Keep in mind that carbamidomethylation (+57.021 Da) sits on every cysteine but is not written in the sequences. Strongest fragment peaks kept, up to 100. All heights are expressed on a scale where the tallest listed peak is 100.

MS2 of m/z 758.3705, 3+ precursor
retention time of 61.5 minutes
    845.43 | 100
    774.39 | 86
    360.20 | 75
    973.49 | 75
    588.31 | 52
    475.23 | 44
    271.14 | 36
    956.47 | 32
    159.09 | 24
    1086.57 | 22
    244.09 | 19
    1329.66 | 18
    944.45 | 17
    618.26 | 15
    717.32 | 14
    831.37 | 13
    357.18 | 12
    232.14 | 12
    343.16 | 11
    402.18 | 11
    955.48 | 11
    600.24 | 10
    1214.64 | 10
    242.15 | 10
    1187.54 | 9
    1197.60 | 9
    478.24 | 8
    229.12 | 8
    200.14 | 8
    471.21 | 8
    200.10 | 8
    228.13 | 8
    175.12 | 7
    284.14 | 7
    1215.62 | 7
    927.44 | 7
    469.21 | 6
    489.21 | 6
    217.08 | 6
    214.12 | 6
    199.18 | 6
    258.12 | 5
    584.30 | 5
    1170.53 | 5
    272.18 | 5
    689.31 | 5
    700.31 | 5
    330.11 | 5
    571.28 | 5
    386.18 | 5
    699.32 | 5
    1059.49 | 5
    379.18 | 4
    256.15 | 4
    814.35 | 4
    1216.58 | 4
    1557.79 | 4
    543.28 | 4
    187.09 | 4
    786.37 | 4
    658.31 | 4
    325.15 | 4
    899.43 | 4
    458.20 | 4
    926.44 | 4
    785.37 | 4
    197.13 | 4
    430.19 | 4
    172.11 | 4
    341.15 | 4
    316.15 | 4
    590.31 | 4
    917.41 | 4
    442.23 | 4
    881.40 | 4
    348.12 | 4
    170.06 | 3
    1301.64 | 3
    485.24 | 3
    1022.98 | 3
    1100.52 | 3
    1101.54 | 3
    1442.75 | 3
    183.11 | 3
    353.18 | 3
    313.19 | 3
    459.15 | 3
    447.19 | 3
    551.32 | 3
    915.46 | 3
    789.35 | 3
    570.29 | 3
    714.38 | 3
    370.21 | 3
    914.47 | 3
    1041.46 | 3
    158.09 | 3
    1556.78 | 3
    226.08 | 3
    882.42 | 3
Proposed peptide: AAQMSEVNIDQIQAWIDQGR
Est. probability: 99%
Calculated mass: 2272.0906 Da; Mass error: -0.4 ppm; Matched intensity: 83%; Backbone bonds with an ion: 18 of 19; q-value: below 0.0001; Protein's organism: Gibberella zeae; Neutral mass: 2272.090 Da; Stretches of unproven order: A2-Q3
Fragment annotation: y7 (845.43) | y6 (774.39) | y3 (360.20) | y8 (973.49) | y5 (588.31) | y4 (475.23) | b3 (271.14) | y8-NH3 (956.47) | immonium W (159.09) | y9 (1086.57) | internal DQ (244.09) | y11 (1329.66) | b9 (944.45) | b6 (618.26) | b7 (717.32) | b8 (831.37) | internal IDQ (357.18) | y2 (232.14) | internal EVN (343.16) | b4 (402.18) | y8-H2O (955.48) | b6-H2O (600.24) | y10 (1214.64) | internal QI (242.15) | b11 (1187.54) | y10-NH3 (1197.60) | y8-H2O(2+) (478.24) | internal EV (229.12) | internal NI-CO (200.14) | internal AQ (200.10) | internal NI (228.13) | y1 (175.12) | b5 (489.21) | internal SE (217.08) | internal VN (214.12) | internal AW (258.12) | internal MSE-H2O (330.11) | y5-NH3 (571.28) | internal QAW (386.18) | b7-H2O (699.32) | b10 (1059.49) | y6-NH3(2+) (379.18) | y13 iso1 (1557.79) | y4-NH3 (458.20) | b9-H2O (926.44) | internal SEVN (430.19) | internal AQ-CO (172.11) | internal SEV (316.15) | internal MSE (348.12) | internal DQIQ (485.24) | y19(2+) (1101.54) | y12 (1442.75) | internal IQA (313.19) | internal MSEV (447.19) | internal QIQ (370.21) | y1-NH3 (158.09) | y13 (1556.78)

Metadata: In terms of species, the sample is from Fusarium graminearum. Experimental condition: extract: stress granule-enriched fraction. Digestion was done with trypsin. The mass spectrometer was Q Exactive.